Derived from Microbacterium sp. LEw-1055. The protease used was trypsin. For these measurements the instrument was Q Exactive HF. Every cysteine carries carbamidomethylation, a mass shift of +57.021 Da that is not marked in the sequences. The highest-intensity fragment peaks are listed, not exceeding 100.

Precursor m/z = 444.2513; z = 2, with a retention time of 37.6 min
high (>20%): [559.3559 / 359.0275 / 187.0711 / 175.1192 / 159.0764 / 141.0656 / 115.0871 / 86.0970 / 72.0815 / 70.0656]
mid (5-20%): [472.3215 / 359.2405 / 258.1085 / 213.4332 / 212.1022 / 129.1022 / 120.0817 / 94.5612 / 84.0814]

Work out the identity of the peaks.
* 86.0970 = immonium L/I
* 159.0764 = a2
* 175.1192 = y1
* 187.0711 = b2
* 258.1085 = b3
* 359.2405 = y3
* 472.3215 = y4
* 559.3559 = y5

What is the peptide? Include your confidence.
ADAASIALR (firm, 99%)

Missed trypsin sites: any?
Missed sites: 0.

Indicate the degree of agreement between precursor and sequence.
m/z calculated: 444.2509. Resulting error: +0.9 ppm.

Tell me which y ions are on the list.
y1, y3, y4 and y5.

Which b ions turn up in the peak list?
b2 and b3.